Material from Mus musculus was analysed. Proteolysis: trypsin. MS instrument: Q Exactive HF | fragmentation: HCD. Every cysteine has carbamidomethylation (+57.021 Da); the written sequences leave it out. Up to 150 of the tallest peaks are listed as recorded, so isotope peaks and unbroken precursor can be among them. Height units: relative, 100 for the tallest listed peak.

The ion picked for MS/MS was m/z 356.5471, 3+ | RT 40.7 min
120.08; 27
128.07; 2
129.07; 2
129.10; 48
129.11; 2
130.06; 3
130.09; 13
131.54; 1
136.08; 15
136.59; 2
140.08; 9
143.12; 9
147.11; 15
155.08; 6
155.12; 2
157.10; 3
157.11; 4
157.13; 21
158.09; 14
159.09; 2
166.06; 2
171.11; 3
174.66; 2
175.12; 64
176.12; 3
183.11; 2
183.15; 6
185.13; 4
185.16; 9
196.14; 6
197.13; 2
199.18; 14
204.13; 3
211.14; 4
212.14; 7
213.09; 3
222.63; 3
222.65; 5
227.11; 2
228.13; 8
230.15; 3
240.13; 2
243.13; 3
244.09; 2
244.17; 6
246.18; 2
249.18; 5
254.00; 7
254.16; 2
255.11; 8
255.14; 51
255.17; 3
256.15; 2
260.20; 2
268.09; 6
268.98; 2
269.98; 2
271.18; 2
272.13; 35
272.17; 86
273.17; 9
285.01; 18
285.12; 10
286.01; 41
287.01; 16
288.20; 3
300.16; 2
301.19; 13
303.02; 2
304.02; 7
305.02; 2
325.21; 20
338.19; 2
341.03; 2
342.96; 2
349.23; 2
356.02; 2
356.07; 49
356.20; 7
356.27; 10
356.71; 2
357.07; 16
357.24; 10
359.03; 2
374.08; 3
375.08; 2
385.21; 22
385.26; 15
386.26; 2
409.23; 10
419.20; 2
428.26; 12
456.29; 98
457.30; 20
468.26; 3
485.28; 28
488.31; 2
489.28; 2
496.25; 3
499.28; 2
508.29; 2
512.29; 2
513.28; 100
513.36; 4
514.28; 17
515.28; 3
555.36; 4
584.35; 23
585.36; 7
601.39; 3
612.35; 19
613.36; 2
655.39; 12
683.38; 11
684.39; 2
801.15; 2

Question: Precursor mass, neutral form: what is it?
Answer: Take the m/z, subtract 1.00728, multiply what remains by 3, and you get 1066.619 Da.

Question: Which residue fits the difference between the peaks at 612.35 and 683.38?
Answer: That is a gap of 71.03, so it matches alanine (A) (residue mass 71.04).

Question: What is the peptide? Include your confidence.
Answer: RDLAGVALPR (confidence 99%)

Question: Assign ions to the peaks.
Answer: y1 at 175.12, y2 at 272.17, y2^2 at 136.59, y3 at 385.26, y4 at 456.29, y5 at 555.36, b2 at 272.13, b5 at 513.28, b6 at 612.35, b7 at 683.38, y1-H2O at 157.11, y1-NH3 at 158.09, y2-H2O at 254.16, y2-NH3 at 255.14, b2-NH3 at 255.11, b5-NH3 at 496.25, a1 at 129.11, a5 at 485.28, a7 at 655.39, internal AG at 129.07, internal GV-CO at 129.10, internal VA-CO at 143.12, internal GV at 157.10, internal LA-CO at 157.13, internal VA at 171.11, internal LP-CO at 183.15, internal LA at 185.13, internal LP at 211.14, internal AGV at 228.13, y1 13C at 176.12, y2-NH3 13C at 256.15, y2 13C at 273.17, y3 13C at 386.26, y4 13C at 457.30, b5 13C at 514.28, b7 13C at 684.39

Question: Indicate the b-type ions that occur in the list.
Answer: b2, b5, b6 and b7.

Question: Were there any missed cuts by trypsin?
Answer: 1 missed, following R1.

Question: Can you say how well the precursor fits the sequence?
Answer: Error in ppm: -4.9 (calculated m/z 356.5489).

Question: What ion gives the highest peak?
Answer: The signal at m/z 513.28 corresponds to b5, namely the first 5 residues (RDLAG), charge 1+.